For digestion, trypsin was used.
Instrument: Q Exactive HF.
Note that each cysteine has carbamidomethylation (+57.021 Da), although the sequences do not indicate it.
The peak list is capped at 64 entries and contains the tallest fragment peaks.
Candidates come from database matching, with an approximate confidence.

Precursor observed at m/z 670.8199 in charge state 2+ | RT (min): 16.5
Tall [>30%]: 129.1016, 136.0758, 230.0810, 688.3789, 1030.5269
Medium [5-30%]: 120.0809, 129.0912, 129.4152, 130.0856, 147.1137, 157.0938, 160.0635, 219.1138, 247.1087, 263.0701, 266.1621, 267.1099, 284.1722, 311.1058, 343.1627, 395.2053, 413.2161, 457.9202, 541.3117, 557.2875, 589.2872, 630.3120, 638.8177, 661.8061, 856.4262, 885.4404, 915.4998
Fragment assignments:
- y1 +K, 147.1137
- y2 +H, 284.1722
- y3 +E, 413.2161
- y4 +K, 541.3117
- y5 +F, 688.3789
- y7 +NI, 915.4998
- y8 +D, 1030.5269
- y9²⁺ +M[+15.9949], 589.2872
- b2 +YM[+15.9949], 311.1058
- y1-H2O, 129.1016
- y1-NH3, 130.0856
- y2-H2O, 266.1621
- y3-H2O, 395.2053
- y9-CH4SO²⁺, 557.2875
- b2-CH4SO, 247.1087
- parent-CH4SO²⁺, 638.8177
- parent-H2O²⁺, 661.8061
- int(M[+15.9949]D), 263.0701
- int(EH), 267.1099
- int(DNI), 343.1627
- immonium F, 120.0809
- immonium Y, 136.0758
Shortlist:
1. YM[+15.9949]DNIFKEHK (confidence 99%)
Mods: oxidation on M2 | Calculated mass: 1339.6231 Da | Precursor mass error: +1.6 ppm | Explained intensity: 71% | Backbone bonds with an ion: 8 of 9 | Residues the ladder does not order: N4-I5